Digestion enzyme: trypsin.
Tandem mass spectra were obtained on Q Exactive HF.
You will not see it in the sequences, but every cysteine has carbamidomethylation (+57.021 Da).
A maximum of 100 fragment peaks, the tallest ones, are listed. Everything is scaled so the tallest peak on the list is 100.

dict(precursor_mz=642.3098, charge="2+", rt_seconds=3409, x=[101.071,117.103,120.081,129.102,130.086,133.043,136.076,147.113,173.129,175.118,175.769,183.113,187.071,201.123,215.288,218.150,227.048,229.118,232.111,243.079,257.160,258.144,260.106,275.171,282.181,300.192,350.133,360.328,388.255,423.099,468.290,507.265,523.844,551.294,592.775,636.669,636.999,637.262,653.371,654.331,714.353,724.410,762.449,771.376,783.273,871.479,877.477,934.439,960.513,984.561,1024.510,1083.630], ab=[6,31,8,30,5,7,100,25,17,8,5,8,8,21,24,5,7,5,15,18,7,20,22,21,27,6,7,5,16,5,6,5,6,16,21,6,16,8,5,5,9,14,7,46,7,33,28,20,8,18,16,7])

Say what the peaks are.
y1-H2O (129.102) | y7 (877.477) | y1 (147.113) | b2 (260.106) | y2 (275.171) | y9(2+) (592.775) | y2-NH3 (258.144) | y3 (388.255) | y8 (1024.510) | a2 (232.111) | imm. F (120.081) | y8-CH4SO (960.513) | y6 (762.449) | imm. C(cam) (133.043) | b6 (783.273) | y2-H2O (257.160) | imm. Q (101.071) | int(CM[Oxidation]D) (423.099) | y1-NH3 (130.086)

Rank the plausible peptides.
VCM[Oxidation]DFNIIQK, probability 0.99

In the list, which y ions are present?
y1, y2, y3, y6, y7, y8 and y9.

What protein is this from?
Isoleucine--tRNA ligase, cytoplasmic (Iars1, Q8BU30), residues 335 to 344.